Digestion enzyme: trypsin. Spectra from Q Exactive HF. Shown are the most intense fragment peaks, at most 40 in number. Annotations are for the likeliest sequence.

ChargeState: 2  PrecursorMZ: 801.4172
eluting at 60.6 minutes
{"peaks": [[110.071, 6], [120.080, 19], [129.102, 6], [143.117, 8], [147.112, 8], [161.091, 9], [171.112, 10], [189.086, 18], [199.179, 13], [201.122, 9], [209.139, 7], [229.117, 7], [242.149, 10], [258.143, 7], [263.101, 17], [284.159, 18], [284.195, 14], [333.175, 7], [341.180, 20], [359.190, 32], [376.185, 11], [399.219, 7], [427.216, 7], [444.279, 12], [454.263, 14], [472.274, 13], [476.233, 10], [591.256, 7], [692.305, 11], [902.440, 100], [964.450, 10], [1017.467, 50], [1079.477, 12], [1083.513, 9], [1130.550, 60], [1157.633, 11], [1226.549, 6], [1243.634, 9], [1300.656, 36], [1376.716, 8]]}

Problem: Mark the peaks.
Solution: y1-H2O = 129.102, IG-CO internal = 143.117, y1 = 147.112, a2 = 161.091, IG internal = 171.112, b2 = 189.086, SI internal = 201.122, SIG internal = 258.143, b3-H2O = 284.159, IGI internal = 284.195, y3 = 333.175, b4-H2O = 341.180, b4 = 359.190, PLTD internal = 427.216, a5 = 444.279, b5-H2O = 454.263, b5 = 472.274, y9 = 1017.467, y10 = 1130.550, y11 = 1243.634, y12 = 1300.656

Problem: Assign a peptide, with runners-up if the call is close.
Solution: TSIGILEPLTDEADK
Confidence: confident, 99%

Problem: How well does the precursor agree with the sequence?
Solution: Theoretical m/z = 801.4171, thus error = +0.2 ppm.

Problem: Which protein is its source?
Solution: RNA-binding protein RO60 (LOC116296927, A0A6P8HZQ9, Actinia tenebrosa), residues 304 to 318.

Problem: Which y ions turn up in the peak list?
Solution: y1, y3, y9, y10, y11 and y12.